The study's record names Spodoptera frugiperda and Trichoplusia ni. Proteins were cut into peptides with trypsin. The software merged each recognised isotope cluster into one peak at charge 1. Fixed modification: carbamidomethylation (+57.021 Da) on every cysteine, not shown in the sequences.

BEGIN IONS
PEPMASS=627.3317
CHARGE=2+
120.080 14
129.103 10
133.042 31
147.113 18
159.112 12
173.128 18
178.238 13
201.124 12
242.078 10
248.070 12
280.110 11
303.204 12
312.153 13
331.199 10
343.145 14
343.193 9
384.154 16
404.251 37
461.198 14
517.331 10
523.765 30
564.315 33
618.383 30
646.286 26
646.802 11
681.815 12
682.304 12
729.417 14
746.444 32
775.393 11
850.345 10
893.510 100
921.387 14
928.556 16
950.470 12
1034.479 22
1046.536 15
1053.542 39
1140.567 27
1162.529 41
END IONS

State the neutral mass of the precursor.
It is 1252.649 Da, since (m/z − 1.00728) × 2 gives that value.

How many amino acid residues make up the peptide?
11 residues in total.

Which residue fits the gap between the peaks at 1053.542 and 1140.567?
The peaks are 87.025 apart, matching serine (S) with residue mass 87.032.

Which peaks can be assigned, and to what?
147.113: y1 | 303.204: y3 | 404.251: y4 | 517.331: y5 | 618.383: y6 | 746.444: y7 | 893.510: y8 | 1053.542: y9 | 1140.567: y10 | 201.124: b2 | 129.103: y1-H2O | 729.417: y7-NH3 | 343.145: b3-H2O | 173.128: a2 | 248.070: int SC | 120.080: imm(F) | 133.042: imm(C(cam))

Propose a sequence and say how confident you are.
LSCFQTLTGVK (high, 99%)